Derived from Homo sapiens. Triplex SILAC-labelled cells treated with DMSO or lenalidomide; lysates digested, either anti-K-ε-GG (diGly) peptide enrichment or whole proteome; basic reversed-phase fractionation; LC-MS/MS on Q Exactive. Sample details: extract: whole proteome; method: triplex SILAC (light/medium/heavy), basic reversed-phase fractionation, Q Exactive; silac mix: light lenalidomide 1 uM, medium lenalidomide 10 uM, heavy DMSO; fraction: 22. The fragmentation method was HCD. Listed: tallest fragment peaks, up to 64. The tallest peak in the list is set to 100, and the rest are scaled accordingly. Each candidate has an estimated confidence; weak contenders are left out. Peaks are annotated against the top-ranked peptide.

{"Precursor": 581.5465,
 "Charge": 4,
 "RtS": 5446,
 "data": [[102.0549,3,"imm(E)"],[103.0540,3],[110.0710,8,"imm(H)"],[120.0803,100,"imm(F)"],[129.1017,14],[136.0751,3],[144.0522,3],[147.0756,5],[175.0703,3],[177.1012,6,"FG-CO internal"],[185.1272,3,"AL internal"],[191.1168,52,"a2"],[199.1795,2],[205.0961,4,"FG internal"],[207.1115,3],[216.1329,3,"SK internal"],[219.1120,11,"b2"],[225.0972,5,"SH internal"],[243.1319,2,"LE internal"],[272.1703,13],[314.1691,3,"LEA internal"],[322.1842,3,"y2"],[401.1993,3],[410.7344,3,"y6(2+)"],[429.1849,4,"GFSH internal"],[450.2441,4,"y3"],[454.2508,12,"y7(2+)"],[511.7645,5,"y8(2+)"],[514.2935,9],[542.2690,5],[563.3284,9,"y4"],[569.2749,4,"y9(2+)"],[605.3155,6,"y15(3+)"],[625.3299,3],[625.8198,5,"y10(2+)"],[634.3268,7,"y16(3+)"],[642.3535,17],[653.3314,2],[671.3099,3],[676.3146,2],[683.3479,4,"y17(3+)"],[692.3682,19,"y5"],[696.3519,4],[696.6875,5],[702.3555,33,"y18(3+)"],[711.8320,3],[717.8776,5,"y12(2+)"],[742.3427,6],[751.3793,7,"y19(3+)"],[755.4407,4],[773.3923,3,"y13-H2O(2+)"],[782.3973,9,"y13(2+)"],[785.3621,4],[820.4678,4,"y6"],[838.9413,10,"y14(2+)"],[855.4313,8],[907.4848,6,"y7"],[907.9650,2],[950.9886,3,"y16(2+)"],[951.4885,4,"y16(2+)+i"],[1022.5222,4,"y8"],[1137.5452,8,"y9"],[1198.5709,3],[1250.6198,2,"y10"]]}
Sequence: AFGFSHLEALLDDSKELQRF (99%)
Modified residues: none
Formula: C106H159N27O32
Share of listed intensity explained: 74%
Cleavages seen: 17 of 19
Organism: Homo sapiens
Residues whose order the peaks leave open: A9-L10, R19-F20